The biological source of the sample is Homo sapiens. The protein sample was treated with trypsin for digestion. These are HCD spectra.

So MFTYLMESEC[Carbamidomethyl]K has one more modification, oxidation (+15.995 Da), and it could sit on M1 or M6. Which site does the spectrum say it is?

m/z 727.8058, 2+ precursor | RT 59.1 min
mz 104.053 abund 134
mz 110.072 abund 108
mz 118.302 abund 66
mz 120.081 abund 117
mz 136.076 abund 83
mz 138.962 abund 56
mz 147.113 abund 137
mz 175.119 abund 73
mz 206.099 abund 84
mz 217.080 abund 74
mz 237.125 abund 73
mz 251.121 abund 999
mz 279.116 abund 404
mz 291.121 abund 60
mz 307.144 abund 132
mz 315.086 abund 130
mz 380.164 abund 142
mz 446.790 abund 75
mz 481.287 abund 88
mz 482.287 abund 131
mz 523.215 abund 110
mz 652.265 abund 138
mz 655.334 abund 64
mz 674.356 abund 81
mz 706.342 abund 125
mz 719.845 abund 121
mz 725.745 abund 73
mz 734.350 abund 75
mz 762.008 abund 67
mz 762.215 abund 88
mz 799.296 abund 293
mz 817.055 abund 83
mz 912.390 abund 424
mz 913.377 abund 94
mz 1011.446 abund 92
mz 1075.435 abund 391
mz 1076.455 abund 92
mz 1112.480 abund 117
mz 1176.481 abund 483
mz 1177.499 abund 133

Ion evidence (b2 at 279.116, y7 at 912.390 and y9 at 1176.481) fits M6, not M1. The location is M6: MFTYLM[Oxidation]ESEC[Carbamidomethyl]K.

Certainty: almost certain
Fragment annotation:
104.053,imm M
120.081,imm F
136.076,imm Y
147.113,y1
217.080,internal ES
251.121,a2
279.116,b2
307.144,y2
380.164,b3
523.215,y4
652.265,y5
799.296,y6
912.390,y7
1011.446,y8-CH4SO
1075.435,y8
1176.481,y9